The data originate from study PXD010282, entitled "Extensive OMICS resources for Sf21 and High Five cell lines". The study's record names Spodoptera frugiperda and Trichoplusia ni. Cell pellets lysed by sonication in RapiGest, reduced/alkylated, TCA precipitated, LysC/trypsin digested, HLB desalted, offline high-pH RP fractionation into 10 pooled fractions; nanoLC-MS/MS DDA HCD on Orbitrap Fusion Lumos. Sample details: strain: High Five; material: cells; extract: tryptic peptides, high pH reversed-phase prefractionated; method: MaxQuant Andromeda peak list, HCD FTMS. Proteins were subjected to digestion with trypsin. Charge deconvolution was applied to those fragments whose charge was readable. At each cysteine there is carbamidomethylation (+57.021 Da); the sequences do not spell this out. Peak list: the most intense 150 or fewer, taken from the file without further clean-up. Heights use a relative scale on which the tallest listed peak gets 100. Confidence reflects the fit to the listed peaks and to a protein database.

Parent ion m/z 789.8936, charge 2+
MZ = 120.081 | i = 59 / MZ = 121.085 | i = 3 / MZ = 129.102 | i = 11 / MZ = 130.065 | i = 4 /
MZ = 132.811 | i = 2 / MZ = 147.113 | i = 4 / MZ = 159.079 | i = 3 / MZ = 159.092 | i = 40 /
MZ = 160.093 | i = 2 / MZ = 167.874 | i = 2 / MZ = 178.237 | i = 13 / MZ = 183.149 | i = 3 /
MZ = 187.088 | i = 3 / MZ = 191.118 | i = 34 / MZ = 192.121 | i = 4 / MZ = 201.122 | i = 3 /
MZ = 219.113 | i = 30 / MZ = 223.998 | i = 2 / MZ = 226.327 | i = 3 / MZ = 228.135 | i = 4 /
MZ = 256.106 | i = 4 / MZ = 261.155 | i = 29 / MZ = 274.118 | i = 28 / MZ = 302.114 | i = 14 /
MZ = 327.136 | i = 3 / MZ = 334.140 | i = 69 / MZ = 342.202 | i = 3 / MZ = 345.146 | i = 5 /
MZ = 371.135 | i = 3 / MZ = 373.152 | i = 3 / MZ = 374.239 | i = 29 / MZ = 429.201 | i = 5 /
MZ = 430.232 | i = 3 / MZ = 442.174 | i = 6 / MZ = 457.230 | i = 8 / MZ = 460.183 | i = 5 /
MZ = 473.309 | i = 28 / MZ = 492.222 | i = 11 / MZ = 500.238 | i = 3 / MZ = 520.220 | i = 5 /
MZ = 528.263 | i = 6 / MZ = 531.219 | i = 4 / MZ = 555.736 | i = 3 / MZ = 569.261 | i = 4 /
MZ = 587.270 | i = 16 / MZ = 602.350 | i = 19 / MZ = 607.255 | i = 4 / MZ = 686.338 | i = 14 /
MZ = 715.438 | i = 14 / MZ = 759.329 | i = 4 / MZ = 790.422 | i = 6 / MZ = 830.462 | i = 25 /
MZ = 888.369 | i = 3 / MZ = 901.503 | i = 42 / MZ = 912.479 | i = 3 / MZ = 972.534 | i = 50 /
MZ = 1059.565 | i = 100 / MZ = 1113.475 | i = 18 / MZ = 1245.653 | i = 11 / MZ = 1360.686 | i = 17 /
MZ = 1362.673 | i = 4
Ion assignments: {"1059.565": "y10", "334.140": "b3", "120.081": "immonium F", "972.534": "y9", "901.503": "y8", "159.092": "immonium W", "191.118": "a2", "219.113": "b2", "261.155": "y2", "374.239": "y3", "274.118": "internal-WS", "473.309": "y4", "830.462": "y7", "602.350": "y5", "1360.686": "y12", "302.114": "internal-DW", "715.438": "y6", "1245.653": "y11", "492.222": "a4", "129.102": "y1-H2O", "457.230": "internal-DIEV", "429.201": "internal-ADIE", "520.220": "b4", "460.183": "internal-ADWS", "192.121": "a2 M+1", "228.135": "internal-LN", "607.255": "b5", "147.113": "y1", "256.106": "internal-WS-H2O", "342.202": "internal-IEV", "373.152": "internal-ADW", "121.085": "immonium F M+1", "160.093": "immonium W M+1"}
Proposed peptide: FADWSAADIEVLNK
Estimated confidence: 99%
Formula: C72H107N17O23; Calculated mass: 1577.7726 Da; Error: +0.0 ppm; Intensity explained: 83%; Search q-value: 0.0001; Residues the ladder does not order: F1-A2